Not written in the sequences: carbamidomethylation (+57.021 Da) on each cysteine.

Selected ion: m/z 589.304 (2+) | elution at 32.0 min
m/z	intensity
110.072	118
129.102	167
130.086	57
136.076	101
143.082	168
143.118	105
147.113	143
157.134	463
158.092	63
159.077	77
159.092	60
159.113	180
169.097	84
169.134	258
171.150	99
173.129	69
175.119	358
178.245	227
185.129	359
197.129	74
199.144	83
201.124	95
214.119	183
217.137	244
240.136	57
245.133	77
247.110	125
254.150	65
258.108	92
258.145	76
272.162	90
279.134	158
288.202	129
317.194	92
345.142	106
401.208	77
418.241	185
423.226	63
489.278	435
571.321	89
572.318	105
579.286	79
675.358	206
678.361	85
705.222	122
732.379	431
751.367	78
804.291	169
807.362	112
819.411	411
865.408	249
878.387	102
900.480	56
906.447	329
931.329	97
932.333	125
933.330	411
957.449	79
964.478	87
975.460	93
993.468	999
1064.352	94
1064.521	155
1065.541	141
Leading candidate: LASSSGWATAAR, secure
Formula: C50H80N16O17
Calculated monoisotopic mass: 1176.5887 Da
Matched intensity: 48%
Bonds covered: 10 of 11
Precursor neutral mass: 1176.593 Da
Residues whose order the peaks leave open: none
Assignments:
int(AA)	143.082
a2	157.134
y1-NH3	158.092
int(AS)	159.077
immonium W	159.092
y1	175.119
b2	185.129
b3-H2O	254.150
b3	272.162
y3	317.194
y4	418.241
y5	489.278
y6	675.358
y7	732.379
y8	819.411
y9	906.447
y10-H2O	975.460
y10	993.468
y11	1064.521

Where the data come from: Taxonomy: Moorella thermoacetica ATCC 39073. Experimental condition: strain: ATCC 39073. Protease: trypsin. Note that the data were acquired on Orbitrap Fusion Lumos with HCD fragmentation.